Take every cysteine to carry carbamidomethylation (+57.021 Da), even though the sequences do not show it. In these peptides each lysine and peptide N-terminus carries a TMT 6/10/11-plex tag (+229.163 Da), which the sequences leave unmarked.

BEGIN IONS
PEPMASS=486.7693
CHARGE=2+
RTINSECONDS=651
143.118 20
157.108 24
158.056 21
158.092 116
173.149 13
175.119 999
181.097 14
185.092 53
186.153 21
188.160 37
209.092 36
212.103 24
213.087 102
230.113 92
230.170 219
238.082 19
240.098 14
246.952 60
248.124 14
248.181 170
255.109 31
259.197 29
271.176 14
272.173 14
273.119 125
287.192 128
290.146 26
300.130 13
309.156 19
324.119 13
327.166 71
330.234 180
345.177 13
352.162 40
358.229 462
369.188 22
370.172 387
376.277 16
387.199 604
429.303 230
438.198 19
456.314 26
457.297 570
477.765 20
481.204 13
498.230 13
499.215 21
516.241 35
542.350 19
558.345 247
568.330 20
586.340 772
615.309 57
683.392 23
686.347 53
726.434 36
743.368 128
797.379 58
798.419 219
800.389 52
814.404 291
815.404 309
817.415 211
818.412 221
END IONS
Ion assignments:
* 157.11 = y1-18
* 158.09 = y1-17
* 175.12 = y1
* 185.09 = PD-28 internal
* 213.09 = PD internal
* 230.17 = whole tag
* 259.20 = a1
* 273.12 = y2-17
* 287.19 = b1
* 290.15 = y2
* 330.23 = a2
* 358.23 = b2
* 369.19 = y3-18
* 370.17 = y3-17
* 387.20 = y3
* 429.30 = a3
* 457.30 = b3
* 477.77 = prec-18^2
* 498.23 = y4-18
* 499.22 = y4-17
* 516.24 = y4
* 558.35 = a4
* 568.33 = b4-18
* 586.34 = b4
* 615.31 = y5
* 683.39 = b5
* 686.35 = y6
* 798.42 = b6
Best match: GAVEPDR
Certainty: confident, 99%
Mods: only the fixed ones
Formula: C38[13C]4H70N11[15N]O14
Calculated mass: 971.5239 Da
Precursor error: +0.2 ppm
Intensity explained: 73%
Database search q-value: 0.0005
Precursor neutral mass: 971.524 Da

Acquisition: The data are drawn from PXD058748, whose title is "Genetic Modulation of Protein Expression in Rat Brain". The sample was prepared from Rattus norvegicus. The sample: material: whole brain. Proteins were proteolysed with trypsin. Instrument: Orbitrap Fusion (fragmentation by HCD).